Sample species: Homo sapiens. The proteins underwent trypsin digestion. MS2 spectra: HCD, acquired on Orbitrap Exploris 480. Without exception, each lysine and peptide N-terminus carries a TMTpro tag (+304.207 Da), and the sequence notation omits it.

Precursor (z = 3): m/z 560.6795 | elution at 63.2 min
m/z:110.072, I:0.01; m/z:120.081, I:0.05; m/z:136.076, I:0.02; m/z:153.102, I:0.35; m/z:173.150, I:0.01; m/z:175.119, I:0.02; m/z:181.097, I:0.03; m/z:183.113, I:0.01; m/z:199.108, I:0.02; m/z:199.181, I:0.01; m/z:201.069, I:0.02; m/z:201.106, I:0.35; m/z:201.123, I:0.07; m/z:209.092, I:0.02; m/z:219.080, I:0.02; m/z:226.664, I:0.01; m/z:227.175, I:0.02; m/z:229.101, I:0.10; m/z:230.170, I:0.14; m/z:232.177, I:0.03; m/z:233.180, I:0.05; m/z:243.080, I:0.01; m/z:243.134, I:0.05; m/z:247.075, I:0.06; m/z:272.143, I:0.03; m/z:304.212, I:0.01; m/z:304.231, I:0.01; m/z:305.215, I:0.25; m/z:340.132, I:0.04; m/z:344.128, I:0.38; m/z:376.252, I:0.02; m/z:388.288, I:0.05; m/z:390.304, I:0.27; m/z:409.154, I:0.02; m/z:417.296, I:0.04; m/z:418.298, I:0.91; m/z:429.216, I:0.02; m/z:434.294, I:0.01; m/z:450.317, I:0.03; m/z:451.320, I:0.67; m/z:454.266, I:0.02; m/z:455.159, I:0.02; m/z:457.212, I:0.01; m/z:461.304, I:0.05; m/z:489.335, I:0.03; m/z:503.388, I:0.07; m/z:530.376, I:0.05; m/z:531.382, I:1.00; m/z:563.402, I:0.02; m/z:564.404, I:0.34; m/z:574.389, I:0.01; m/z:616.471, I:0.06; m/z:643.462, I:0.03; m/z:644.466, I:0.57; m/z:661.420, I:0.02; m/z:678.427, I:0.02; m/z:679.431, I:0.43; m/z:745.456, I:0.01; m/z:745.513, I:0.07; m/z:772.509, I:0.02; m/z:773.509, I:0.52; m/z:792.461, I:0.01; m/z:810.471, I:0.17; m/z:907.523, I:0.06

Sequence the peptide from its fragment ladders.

For precursor m/z 560.6795 and charge 3+: neutral mass 1679.017 Da.

The y series is read from the C-terminus and starts from water plus a proton (19.018):
y1 451.320: +432.302 = K(+304.21)
y2 564.404: +113.084 = L/I
y3 679.431: +115.027 = D
y4 810.471: +131.040 = M
y5 907.523: +97.052 = P
MH+ - last y ion: 772.50 = a stretch that the mass alone does not identify

Series: b; read from: N-terminus; start: a proton (1.007):
b1 418.298: +417.291 = L/I with the terminal +304.21
b2 531.382: +113.084 = L/I
b3 644.466: +113.084 = L/I
b4 773.509: +129.043 = E

It matches IILEPMDLK, which is 1679.019 Da by calculation. Note that the steps do not separate L from I.

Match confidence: 0.99
Assigned peaks: y1 +K 451.320 | y2 +L 564.404 | y3 +D 679.431 | y4 +M 810.471 | y5 +P 907.523 | y5^2 454.266 | b1 +I 418.298 | b2 +I 531.382 | b3 +L 644.466 | b4 +E 773.509 | y1-NH3 434.294 | y3-H2O 661.420 | y4-H2O 792.461 | a1 390.304 | a2 503.388 | a3 616.471 | a4 745.513 | int(IL-CO) 199.181 | int(PM-CO) 201.106 | int(MD-CO) 219.080 | int(IL) 227.175 | int(PM) 229.101 | int(LE) 243.134 | int(MD) 247.075 | int(PMD) 344.128 | int(PMDL) 457.212 | tag ion 305.215